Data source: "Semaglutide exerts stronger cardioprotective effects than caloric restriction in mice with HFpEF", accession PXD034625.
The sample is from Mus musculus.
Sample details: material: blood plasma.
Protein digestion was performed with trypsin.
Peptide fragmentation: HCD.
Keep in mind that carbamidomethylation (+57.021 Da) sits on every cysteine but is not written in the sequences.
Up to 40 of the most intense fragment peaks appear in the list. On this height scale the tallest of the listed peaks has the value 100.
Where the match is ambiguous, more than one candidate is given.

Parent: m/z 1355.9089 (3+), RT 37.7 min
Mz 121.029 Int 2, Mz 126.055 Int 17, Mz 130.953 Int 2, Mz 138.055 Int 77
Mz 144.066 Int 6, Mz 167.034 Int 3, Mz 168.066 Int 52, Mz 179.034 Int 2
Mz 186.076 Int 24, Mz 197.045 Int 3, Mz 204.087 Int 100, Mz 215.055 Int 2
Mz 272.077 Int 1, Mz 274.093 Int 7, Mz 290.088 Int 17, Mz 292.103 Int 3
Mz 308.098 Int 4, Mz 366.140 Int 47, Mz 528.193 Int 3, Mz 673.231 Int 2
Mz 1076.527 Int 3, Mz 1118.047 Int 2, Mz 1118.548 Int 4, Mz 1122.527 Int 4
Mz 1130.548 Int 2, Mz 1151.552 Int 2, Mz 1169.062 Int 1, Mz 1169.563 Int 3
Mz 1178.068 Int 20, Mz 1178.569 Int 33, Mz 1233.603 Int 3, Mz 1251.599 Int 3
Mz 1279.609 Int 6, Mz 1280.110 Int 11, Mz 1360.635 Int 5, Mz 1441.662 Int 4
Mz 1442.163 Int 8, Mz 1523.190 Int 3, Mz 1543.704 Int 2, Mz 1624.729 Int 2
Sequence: unidentified
Measured neutral mass: 4064.705 Da